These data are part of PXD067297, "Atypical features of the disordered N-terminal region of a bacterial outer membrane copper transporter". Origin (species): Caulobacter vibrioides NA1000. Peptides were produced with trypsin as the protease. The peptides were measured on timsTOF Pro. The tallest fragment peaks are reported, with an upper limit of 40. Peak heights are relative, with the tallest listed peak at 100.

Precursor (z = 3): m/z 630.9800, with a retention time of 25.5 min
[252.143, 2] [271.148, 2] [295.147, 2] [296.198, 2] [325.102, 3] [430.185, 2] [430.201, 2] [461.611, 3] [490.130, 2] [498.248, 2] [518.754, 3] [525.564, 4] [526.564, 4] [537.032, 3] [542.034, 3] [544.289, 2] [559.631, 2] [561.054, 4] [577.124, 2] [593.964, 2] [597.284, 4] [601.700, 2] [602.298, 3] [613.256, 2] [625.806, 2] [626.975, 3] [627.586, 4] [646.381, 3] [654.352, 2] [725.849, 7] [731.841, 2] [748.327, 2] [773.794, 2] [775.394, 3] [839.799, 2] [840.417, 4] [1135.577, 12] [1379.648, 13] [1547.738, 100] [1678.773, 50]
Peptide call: IVMPAEDVPGGERPMHR (highly likely, 90%)
Mods: none; Calculated mass: 1889.9240 Da; Precursor error: -3.1 ppm; Share of listed intensity explained: 69%; Bond coverage: 7 of 16; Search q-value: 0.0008; Source protein: Xaa-pro aminopeptidase (CCNA_01593, A0A0H3C8H0); Protein positions: 530-546; Residues whose order the peaks leave open: I1-V2, P9-R17
Peak annotations: 1547.74 = y14, 1678.77 = y15, 1379.65 = y12, 1135.58 = y10, 725.85 = y13++, 518.75 = y9++, 295.15 = y2-NH3, 625.81 = y11++